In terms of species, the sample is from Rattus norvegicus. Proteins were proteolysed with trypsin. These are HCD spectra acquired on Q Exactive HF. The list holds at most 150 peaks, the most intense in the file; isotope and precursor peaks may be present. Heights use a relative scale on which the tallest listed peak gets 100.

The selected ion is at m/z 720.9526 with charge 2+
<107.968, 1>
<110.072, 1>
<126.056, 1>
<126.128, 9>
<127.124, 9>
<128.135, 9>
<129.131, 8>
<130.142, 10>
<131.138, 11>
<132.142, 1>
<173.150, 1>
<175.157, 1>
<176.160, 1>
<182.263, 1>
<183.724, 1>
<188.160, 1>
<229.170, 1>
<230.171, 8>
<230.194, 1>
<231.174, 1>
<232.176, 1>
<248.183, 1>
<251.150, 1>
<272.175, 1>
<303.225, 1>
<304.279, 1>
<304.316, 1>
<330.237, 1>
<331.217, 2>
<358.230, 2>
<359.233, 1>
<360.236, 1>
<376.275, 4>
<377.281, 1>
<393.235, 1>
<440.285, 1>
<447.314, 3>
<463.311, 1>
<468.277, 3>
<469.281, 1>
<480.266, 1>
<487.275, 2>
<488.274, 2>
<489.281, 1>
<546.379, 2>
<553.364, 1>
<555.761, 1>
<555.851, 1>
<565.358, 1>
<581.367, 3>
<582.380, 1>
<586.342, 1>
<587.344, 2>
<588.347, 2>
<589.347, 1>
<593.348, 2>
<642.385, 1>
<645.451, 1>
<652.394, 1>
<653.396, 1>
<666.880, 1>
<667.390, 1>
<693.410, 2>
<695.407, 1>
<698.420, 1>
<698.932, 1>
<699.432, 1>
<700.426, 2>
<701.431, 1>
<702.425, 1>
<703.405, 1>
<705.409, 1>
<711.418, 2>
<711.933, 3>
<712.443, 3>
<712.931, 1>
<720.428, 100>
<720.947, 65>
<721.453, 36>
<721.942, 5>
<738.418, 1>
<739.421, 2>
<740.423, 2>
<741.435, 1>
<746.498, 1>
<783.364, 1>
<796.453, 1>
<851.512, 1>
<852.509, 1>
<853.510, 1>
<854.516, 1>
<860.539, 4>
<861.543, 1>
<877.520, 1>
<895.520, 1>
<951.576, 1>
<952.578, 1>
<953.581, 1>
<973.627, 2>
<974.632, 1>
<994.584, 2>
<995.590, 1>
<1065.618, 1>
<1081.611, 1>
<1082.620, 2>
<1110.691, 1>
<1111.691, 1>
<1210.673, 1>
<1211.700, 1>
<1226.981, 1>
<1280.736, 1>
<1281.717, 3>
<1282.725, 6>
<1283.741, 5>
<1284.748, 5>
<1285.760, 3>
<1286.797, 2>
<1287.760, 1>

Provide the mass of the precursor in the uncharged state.
Take the m/z, subtract 1.00728, multiply what remains by 2, and you get 1439.891 Da.

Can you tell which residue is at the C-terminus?
Lysine, symbol K.

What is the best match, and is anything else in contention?
(tmt)-THINTVVAK(tmt)
Probability correct: 99%
Close rivals: none

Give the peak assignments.
immonium H 110.072, reporter 126.128, reporter 127.124, reporter 128.135, reporter 129.131, reporter 130.142, reporter 131.138, reporter M+1 132.142, cleaved tag 230.171, cleaved tag M+1 231.174, cleaved tag M+2 232.176, a1 303.225, b1 331.217, y1 376.275, y1 M+1 377.281, a2 440.285, y2 447.314, b2 468.277, b2 M+1 469.281, y3 546.379, a3 553.364, y8++ 555.851, b3 581.367, y4 645.451, b4 695.407, precursor-H2O++ 711.933, precursor-NH3++ 712.443, precursor++ 720.947, precursor++ M+1 721.453, y5 746.498, b5 796.453, y6 860.539, y6 M+1 861.543, b6-H2O 877.520, b6 895.520, y7 973.627, y7 M+1 974.632, b7 994.584, b7 M+1 995.590, b8 1065.618, y8 1110.691, y8 M+1 1111.691